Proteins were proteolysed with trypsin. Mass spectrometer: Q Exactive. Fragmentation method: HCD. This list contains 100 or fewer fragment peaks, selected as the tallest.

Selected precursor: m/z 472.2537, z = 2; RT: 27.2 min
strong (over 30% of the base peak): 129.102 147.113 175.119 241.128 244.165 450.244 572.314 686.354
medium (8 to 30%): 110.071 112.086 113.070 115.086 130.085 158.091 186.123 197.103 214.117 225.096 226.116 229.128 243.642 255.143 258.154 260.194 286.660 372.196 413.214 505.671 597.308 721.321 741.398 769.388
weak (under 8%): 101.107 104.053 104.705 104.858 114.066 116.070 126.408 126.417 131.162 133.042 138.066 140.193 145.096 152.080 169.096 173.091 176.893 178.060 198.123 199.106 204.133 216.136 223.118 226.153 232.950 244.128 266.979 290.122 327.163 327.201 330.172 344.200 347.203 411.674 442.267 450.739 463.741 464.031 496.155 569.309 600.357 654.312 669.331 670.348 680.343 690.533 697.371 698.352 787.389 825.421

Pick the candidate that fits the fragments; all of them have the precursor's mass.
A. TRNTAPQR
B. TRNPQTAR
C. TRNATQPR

Option B, TRNPQTAR.

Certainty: 95%
Fragment assignments:
112.09 → immonium R-NH3
158.09 → y1-NH3
175.12 → y1
229.13 → y2-NH3
241.13 → b2-NH3
258.15 → b2
286.66 → y5 2+
327.16 → int. PQT
330.17 → y3-NH3
344.20 → a3
347.20 → y3
372.20 → b3
413.21 → y7-NH3 2+
463.74 → prec-NH3 2+
569.31 → a5
572.31 → y5
597.31 → b5
669.33 → y6-NH3
680.34 → b6-H2O
686.35 → y6
698.35 → b6
741.40 → a7
769.39 → b7
825.42 → y7-NH3